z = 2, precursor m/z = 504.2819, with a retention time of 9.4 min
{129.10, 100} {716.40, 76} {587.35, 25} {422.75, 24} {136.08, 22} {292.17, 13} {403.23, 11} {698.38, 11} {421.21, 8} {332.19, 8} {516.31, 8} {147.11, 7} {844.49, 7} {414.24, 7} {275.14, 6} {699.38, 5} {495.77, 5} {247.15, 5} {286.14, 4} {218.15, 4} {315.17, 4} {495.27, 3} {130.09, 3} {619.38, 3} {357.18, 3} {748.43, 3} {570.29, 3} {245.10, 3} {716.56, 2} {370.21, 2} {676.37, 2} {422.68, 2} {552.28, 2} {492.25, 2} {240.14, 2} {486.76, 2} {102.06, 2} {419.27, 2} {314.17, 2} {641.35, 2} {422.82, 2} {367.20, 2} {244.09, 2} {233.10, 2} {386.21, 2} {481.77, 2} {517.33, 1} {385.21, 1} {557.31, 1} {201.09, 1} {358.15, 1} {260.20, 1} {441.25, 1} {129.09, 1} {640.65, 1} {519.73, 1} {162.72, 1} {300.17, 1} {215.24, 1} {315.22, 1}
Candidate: YKEALANAK - 0.99
Mods: none; Formula: C45H74N12O14; Calculated monoisotopic mass: 1006.5447 Da; Precursor mass error: +4.5 ppm; Explained intensity: 85%; Cleavages seen: 8 of 8; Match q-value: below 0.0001; Source protein: Aldehyde oxidoreductase (C3Y92_17455, A0A4P6HNU9); Position in protein: 598-606
Marked peaks: y1 +K 147.11 | y2 +A 218.15 | y3 +N 332.19 | y4 +A 403.23 | y5 +L 516.31 | y6 +A 587.35 | y7 +E 716.40 | y8 +K 844.49 | y8^2 422.75 | b2 +YK 292.17 | b3 +E 421.21 | b4 +A 492.25 | b6 +LA 676.37 | y1-H2O 129.10 | y1-NH3 130.09 | y3-NH3 315.17 | y4-NH3 386.21 | y7-H2O 698.38 | y7-NH3 699.38 | y8-NH3^2 414.24 | b2-NH3 275.14 | precursor-H2O^2 495.27 | precursor-NH3^2 495.77 | internal EA 201.09 | internal EAL 314.17 | internal ALAN 370.21 | immonium E 102.06 | immonium Y 136.08

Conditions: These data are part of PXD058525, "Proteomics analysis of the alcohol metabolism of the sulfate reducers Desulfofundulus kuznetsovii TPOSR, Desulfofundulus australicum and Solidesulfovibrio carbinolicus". Conditions of this sample: material: cells; genotype: wild type; treatment: electron donor: methanol; dose: 20 mM; medium: sulfate basal medium with cobalt and vitamin B12; time: mid-exponential phase. Digested with trypsin. MS/MS on Orbitrap Exploris 480, fragmentation by HCD.